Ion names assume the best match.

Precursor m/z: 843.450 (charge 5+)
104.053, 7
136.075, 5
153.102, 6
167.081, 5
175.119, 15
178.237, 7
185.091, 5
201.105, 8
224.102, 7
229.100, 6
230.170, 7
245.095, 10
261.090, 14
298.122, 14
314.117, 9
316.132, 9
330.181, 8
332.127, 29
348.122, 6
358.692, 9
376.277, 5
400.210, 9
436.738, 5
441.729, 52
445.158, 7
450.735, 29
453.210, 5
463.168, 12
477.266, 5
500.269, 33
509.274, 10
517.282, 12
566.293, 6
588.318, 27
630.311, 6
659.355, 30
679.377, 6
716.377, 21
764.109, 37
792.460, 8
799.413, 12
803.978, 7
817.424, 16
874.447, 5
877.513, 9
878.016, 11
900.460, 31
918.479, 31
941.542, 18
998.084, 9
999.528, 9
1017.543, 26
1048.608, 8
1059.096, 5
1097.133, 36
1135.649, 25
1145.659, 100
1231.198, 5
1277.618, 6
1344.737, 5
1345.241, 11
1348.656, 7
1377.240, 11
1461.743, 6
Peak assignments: 175.119 y1+ +R | 453.210 y3+ +YD | 566.293 y4+ +L | 679.377 y5+ +I | 792.460 y6+ +I | 1135.649 y9+ +PFV | 803.978 y11++ +NK(tmt) | 877.513 y12++ +F | 941.542 y13++ +Q | 998.084 y14++ +I | 1048.608 y15++ +T | 1097.133 y16++ +P | 1145.659 y17++ +P | 764.109 y17+++ | 517.282 b3+ +(tmt)-GTE | 588.318 b4+ +A | 659.355 b5+ +A | 716.377 b6+ +G | 817.424 b7+ +T | 918.479 b8+ +T | 1017.543 b9+ +V | 1277.618 b11+ +ME | 1348.656 b12+ +A | 1461.743 b13+ +I | 799.413 b7-H2O+ | 900.460 b8-H2O+ | 999.528 b9-H2O+ | 201.105 internal-PM-CO | 229.100 internal-PM | 245.095 internal-M(ox)P | 261.090 internal-ME | 298.122 internal-PMS-H2O | 314.117 internal-MEA-H2O | 316.132 internal-PMS | 332.127 internal-MEA | 463.168 internal-PMSM(ox) | 104.053 imm M | 136.075 imm Y | 230.170 intact tag | 878.016 y12++ isotope
Best match: (tmt)-GTEAAGTTVMEAIPMSM(ox)PPTIQFNK(tmt)PFVIILYDR
Assignment confidence: possible, 55%
Alternatives: (tmt)-GTEAAGTTVMEAIPM(ox)SMPPTIQFNK(tmt)PFVIILYDR - possible, 45%
Source protein: Serpin domain-containing protein (SERPINA4, A0ABI7Y024)
Position in protein: 435-468
Organism: Felis catus
Neutral mass: 4212.214 Da

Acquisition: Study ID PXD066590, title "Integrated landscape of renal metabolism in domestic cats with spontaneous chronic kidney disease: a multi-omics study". Species of origin: Felis catus. Conditions of this sample: material: kidney medulla. The digestion used trypsin. Spectra from Orbitrap Fusion Lumos.